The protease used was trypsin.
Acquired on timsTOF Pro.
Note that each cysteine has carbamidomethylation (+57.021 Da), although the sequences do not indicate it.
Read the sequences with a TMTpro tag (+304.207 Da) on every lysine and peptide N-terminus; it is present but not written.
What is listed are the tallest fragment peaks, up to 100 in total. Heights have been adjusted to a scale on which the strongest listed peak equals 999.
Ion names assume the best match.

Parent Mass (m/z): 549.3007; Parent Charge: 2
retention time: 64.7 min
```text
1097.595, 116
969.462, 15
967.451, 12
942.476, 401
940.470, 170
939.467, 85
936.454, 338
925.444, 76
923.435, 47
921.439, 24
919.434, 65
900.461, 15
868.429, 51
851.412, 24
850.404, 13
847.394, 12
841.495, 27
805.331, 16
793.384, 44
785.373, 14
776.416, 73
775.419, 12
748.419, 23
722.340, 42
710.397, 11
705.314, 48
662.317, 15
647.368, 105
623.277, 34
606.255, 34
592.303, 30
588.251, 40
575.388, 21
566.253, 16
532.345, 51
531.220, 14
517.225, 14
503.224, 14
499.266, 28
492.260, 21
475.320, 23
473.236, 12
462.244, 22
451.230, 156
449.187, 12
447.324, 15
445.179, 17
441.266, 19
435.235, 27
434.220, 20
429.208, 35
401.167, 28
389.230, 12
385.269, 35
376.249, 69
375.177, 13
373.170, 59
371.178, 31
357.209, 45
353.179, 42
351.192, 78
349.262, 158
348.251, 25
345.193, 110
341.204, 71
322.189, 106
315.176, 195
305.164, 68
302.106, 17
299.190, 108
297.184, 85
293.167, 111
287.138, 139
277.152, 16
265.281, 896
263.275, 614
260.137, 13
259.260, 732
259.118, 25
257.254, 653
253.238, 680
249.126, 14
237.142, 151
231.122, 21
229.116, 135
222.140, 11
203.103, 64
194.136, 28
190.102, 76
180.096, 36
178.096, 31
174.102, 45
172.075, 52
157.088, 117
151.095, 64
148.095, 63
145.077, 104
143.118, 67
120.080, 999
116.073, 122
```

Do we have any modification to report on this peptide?
No, none.

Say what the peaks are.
{"322.189": "y2 +FR", "451.230": "y3 +E", "566.253": "y4 +D", "623.277": "y5 +G", "722.340": "y6 +V", "376.249": "b1 +A", "475.320": "b2 +V", "532.345": "b3 +G", "647.368": "b4 +D", "776.416": "b5 +E", "305.164": "y2-NH3", "606.255": "y5-NH3", "705.314": "y6-NH3", "348.251": "a1", "447.324": "a2", "748.419": "a5", "1097.595": "p", "120.080": "Imm-F"}

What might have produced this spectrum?
AVGDEFR (firm)